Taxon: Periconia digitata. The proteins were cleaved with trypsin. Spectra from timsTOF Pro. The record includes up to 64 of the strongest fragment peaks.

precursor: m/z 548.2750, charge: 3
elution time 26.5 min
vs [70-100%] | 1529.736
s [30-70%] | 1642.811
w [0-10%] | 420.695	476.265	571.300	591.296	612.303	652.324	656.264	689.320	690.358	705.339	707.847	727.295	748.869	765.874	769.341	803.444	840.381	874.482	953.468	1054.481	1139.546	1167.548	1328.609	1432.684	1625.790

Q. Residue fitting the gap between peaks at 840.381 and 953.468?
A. Between the peaks lies a gap of 113.087, matching leucine or isoleucine (L/I), for which the residue mass is 113.084.

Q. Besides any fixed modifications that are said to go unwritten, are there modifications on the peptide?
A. No, none to report.

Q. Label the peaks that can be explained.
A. b7^2 = 420.695, y4 = 476.265, y5 = 591.296, y11^2 = 652.324, int(PEYHE) = 656.264, y6 = 690.358, b12^2 = 705.339, y12-H2O^2 = 707.847, int(PEYHEA) = 727.295, b13^2 = 748.869, b6 = 769.341, y7 = 803.444, b7 = 840.381, y8 = 874.482, b8 = 953.468, b10 = 1167.548, y12 = 1432.684, y13 = 1529.736, parent = 1642.811

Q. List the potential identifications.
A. {"IPEYHEAIVDIESK": "confident, 99%"}